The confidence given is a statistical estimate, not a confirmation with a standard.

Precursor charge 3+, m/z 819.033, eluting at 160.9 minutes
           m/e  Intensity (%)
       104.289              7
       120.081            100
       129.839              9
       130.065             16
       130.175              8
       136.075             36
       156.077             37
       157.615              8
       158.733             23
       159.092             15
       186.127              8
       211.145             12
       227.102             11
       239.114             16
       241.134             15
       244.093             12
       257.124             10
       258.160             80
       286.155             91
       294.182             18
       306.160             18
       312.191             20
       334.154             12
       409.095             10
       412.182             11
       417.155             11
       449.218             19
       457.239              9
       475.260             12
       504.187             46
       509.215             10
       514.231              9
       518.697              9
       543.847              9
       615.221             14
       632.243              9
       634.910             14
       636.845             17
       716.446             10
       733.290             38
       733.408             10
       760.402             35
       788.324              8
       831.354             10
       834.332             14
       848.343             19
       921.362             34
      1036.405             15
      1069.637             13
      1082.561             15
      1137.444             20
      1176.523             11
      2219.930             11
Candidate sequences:
* WVYPLTPEANFTDSTTQSC[+57.0215]TH (confidence 99%)
Modifications: carbamidomethylation on C19 | Molecular formula: C108H155N27O37S | Theoretical neutral mass: 2454.0798 Da | Protein match: Translation initiation factor eIF2B subunit epsilon (EIF2B5, Q13144) | Position in protein: 317-337 | Order not fixed by the main ion series: W1-V2, P4-T6, P7-F11
Identified fragments: {"immonium F": 120.081, "immonium Y": 136.075, "y1": 156.077, "immonium W": 159.092, "int PL": 211.145, "int PE": 227.102, "y2-H2O": 239.114, "y2": 257.124, "a2": 258.160, "b2": 286.155, "int PLT-H2O": 294.182, "int PLT": 312.191, "int PEAN": 412.182, "y3": 417.155, "b3": 449.218, "y4": 504.187, "y5-NH3": 615.221, "y5": 632.243, "y6": 733.290, "b6": 760.402, "y7": 834.332, "y15++": 848.343, "y8": 921.362, "y9": 1036.405, "y10": 1137.444}

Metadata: The sample derives from Homo sapiens. Ion dissociation was performed by HCD.